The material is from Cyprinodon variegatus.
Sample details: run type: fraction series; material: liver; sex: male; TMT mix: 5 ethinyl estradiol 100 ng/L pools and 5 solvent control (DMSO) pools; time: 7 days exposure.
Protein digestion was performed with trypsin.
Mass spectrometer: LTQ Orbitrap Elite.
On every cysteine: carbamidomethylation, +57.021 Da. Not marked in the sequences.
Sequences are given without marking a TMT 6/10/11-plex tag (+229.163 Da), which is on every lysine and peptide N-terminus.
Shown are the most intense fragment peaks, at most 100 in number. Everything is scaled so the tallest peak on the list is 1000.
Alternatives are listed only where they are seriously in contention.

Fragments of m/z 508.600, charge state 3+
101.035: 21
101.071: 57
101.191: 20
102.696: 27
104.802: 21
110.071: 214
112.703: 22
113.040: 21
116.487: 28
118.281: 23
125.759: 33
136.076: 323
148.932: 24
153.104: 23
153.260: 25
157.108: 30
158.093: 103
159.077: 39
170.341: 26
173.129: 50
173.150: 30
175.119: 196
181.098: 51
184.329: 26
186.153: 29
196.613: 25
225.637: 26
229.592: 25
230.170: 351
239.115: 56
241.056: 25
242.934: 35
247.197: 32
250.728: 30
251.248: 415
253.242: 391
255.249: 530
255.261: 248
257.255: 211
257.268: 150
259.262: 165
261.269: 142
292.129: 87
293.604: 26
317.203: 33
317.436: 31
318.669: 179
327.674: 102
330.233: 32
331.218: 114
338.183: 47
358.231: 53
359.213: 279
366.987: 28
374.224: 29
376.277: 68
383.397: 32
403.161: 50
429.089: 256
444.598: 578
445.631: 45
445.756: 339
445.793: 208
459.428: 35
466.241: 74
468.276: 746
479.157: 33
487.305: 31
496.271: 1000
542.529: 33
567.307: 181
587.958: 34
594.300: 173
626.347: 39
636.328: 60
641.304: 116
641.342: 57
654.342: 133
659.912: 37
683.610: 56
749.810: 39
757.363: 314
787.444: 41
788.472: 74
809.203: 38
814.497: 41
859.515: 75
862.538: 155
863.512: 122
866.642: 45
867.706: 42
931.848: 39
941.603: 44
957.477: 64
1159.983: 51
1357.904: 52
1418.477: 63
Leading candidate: EHASIYQQYR - 0.99
Modified residues: only the fixed ones
Calculated monoisotopic mass: 1522.7731 Da
Matched intensity: 43%
Backbone bonds with an ion: 9 of 9
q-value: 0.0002
Source protein: Zgc:162396 (A0A3Q2EH43)
Protein positions: 10-19
Order not shown by the fragments: none
Identified fragments:
mz,ion
175.119,y1
338.183,y2
466.241,y3
594.300,y4
757.363,y5
957.477,y7
359.213,b1
496.271,b2
567.307,b3
654.342,b4
327.674,b4 2+
157.108,y1-H2O
158.093,y1-NH3
636.328,b4-H2O
318.669,b4-H2O 2+
331.218,a1
468.276,a2
626.347,a4
101.071,Q immonium
110.071,H immonium
136.076,Y immonium
230.170,whole tag